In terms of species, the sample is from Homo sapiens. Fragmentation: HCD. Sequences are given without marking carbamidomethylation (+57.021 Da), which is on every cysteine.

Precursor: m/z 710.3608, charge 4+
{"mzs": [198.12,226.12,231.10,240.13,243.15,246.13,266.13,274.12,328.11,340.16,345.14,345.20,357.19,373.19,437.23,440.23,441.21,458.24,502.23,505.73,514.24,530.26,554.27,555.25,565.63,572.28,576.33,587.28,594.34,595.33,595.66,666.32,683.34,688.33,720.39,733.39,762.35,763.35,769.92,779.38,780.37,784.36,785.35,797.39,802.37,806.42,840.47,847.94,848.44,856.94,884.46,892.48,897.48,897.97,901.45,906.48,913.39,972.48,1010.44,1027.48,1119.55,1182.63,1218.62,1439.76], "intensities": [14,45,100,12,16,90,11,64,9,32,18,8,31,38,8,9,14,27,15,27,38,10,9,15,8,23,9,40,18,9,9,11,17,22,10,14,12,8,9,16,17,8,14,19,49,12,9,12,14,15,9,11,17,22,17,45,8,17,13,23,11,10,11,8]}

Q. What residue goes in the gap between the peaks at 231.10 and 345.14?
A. It works out to 114.04, which fits asparagine (N) (residue mass 114.04).

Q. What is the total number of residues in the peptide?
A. 26 amino acid residues.

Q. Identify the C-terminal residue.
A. D, aspartate.

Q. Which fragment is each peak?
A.
231.10,y2 +PD
345.14,y3 +N
530.26,y5 +GK
587.28,y6 +G
688.33,y7 +T
1027.48,y10 +PQN
514.24,y10++
274.12,b2 +CL
373.19,b3 +V
502.23,b4 +E
802.37,b7 +KGD
901.45,b8 +V
972.48,b9 +A
1119.55,b10 +F
1218.62,b11 +V
806.42,b14++ +KHQ
856.94,b15++ +T
906.48,b16++ +V
328.11,y3-NH3
505.73,y10-NH3++
785.35,b7-NH3
733.39,b13-H2O++
847.94,b15-H2O++
897.48,b16-H2O++
897.97,b16-NH3++
246.13,a2
345.20,a3
198.12,int PQ-CO
226.12,int PQ
243.15,int KN
266.13,int HQ
340.16,int PQN
357.19,int GGKN
441.21,int PQNT
555.25,int PQNTGG
848.44,b15-H2O++ 13C

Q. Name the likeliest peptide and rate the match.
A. CLVEKGDVAFVKHQTVPQNTGGKNPD (99%)